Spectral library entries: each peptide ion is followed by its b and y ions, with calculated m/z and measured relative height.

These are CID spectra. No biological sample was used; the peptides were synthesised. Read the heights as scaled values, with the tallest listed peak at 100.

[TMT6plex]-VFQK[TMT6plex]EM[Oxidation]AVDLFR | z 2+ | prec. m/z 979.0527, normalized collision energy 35
322.19	2	y2
329.24	10	b1
434.22	3	y7 2+
435.27	100	y3
476.31	8	b2
550.30	12	y4
604.37	7	b3
619.35	6	b6 2+
649.37	4	y5
654.87	2	b7 2+
677.37	3	y9 2+
704.41	3	b8 2+
720.40	17	y6
741.40	5	y10 2+
761.92	9	b9 2+
814.94	18	y11 2+
818.46	8	b10 2+
867.44	10	y7
892.00	15	b11 2+
961.62	39	b4
996.48	5	y8
1090.67	33	b5
1237.70	4	b6
1308.74	5	b7
1353.74	5	y9
1407.81	14	b8
1481.80	3	y10
1522.83	97	b9
1628.87	16	y11
1635.92	3	b10
1782.99	13	b11

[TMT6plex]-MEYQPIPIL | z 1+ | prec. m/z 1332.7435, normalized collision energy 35
490.25	8	b2
653.32	12	b3
781.38	57	b4
878.43	19	b5
991.51	100	b6
1088.56	3	b7
1201.65	41	b8

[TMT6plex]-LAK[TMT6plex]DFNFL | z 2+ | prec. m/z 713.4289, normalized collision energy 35
343.25	8	b1
414.29	3	b2
443.79	100	b4 2+
517.33	9	b5 2+
540.28	1	y4
574.35	48	b6 2+
647.88	85	b7 2+
771.55	2	b3
886.58	5	b4
1012.57	5	y6
1033.64	2	b5
1083.60	13	y7
1147.69	2	b6

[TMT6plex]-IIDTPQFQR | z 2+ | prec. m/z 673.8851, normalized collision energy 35
343.25	15	b1
450.25	2	y3
456.34	10	b2
571.37	100	b3
776.40	88	y6
891.43	7	y7
897.52	7	b6
1004.52	17	y8
1044.59	3	b7
1172.65	5	b8

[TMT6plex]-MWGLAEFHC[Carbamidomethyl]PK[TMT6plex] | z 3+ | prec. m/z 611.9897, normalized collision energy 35
317.18	4	y3 2+
376.28	17	y1
385.71	9	y4 2+
473.33	100	y2
523.77	19	y6 2+
601.30	28	b8 2+
615.83	2	y8 2+
633.36	34	y3
644.34	4	y9 2+
681.32	64	b9 2+
717.40	6	b4
729.85	4	b10 2+
770.42	9	y4
788.43	6	b5
917.49	30	y5
1064.54	26	b7

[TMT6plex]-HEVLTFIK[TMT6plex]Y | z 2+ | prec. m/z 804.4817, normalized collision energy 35
367.23	22	b1
496.27	37	b2
539.34	33	y2
595.34	38	b3
621.37	1	y8 2+
652.42	20	y3
708.42	32	b4
713.94	100	b8 2+
799.49	4	y4
809.47	5	b5
900.54	44	y5
956.54	13	b6
1013.62	44	y6
1069.62	19	b7
1112.69	38	y7
1241.73	30	y8

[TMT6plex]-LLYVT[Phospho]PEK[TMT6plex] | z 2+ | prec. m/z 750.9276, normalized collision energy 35
343.25	7	b1
376.28	13	y1
456.34	9	b2
505.32	2	y2
602.37	100	y3
619.40	13	b3
718.47	16	b4
783.39	2	y4
882.45	3	y5
899.48	1	b5
1045.52	3	y6
1125.58	5	b7
1158.60	3	y7

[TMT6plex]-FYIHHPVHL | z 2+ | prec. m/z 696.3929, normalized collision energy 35
269.16	29	y2
368.23	6	y3
377.24	4	b1
464.26	19	b5 2+
465.28	49	y4
512.78	7	b6 2+
540.30	7	b2
562.32	30	b7 2+
602.34	9	y5
630.85	59	b8 2+
653.39	20	b3
739.40	5	y6
790.44	57	b4
852.48	2	y7
927.50	100	b5
1015.55	4	y8
1024.56	3	b6
1123.62	33	b7

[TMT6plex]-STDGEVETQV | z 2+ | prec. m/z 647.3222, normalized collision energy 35
246.14	12	y2
347.19	19	y3
418.25	2	b2
476.24	14	y4
533.28	16	b3
575.30	19	y5
590.30	16	b4
719.34	33	b5
761.37	5	y7
818.41	63	b6
947.45	100	b7
1048.50	42	b8

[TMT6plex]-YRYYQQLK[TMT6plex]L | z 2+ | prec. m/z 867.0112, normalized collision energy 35
393.23	2	b1
489.36	13	y2
549.33	5	b2
566.29	2	b6 2+
602.44	6	y3
622.83	2	b7 2+
670.90	3	y8 2+
712.40	2	b3
730.50	6	y4
801.46	100	b8 2+
875.46	2	b4
1003.52	6	b5
1021.62	6	y6
1131.58	8	b6
1184.69	11	y7
1244.66	14	b7

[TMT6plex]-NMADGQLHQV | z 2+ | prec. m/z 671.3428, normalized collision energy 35
246.14	2	y2
344.21	1	b1
383.20	8	y3
475.25	1	b2
496.29	2	y4
499.74	1	y9 2+
546.29	3	b3
548.77	26	b8 2+
612.80	100	b9 2+
661.32	16	b4
681.37	9	y6
718.34	1	b5
796.39	1	y7
846.40	12	b6
867.43	1	y8
959.48	32	b7
998.47	1	y9
1096.54	9	b8

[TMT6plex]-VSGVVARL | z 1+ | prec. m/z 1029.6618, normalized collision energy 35
329.24	7	b1
416.27	7	b2
473.29	13	b3
572.36	40	b4
614.40	3	y6
671.43	40	b5
701.43	3	y7
742.47	33	b6
898.57	100	b7